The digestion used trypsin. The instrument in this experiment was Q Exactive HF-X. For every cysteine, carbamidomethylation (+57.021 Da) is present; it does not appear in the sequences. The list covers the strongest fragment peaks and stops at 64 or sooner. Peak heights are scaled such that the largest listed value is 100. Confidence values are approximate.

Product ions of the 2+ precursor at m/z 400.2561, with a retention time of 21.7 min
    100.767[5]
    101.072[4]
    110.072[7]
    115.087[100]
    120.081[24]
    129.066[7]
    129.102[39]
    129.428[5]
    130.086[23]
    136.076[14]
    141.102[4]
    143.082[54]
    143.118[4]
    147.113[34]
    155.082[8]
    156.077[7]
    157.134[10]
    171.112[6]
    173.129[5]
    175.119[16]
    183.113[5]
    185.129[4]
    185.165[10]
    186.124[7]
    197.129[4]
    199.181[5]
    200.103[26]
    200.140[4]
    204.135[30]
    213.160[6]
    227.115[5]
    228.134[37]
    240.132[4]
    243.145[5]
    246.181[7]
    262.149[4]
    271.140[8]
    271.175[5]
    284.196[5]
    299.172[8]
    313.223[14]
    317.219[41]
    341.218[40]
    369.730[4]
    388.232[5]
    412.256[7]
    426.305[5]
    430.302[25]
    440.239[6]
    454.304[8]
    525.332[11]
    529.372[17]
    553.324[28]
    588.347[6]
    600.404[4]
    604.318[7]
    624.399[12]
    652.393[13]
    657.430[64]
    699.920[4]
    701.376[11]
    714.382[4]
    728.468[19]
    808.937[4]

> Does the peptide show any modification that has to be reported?
No, none.

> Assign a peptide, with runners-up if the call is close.
1. AAGAVIIGK (0.99)

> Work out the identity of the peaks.
101.072,internal-AG-CO
115.087,a2+
129.066,internal-AG
129.102,y1-H2O+
130.086,y1-NH3+
143.082,b2+
143.118,internal-AV-CO
147.113,y1+
171.112,internal-AV
185.165,internal-VI-CO
186.124,y2-H2O+
200.103,b3+
204.135,y2+
213.160,internal-VI
228.134,internal-GAV
243.145,a4+
271.140,b4+
284.196,internal-AVI
299.172,internal-AGAV
317.219,y3+
341.218,internal-GAVI
430.302,y4+
529.372,y5+
600.404,y6+
657.430,y7+
728.468,y8+

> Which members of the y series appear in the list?
y1, y2, y3, y4, y5, y6, y7 and y8.

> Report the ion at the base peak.
At m/z 115.087 the ion is a2+, which denotes the first 2 residues (AA), charge 1+, minus CO.

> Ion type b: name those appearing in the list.
b2, b3 and b4.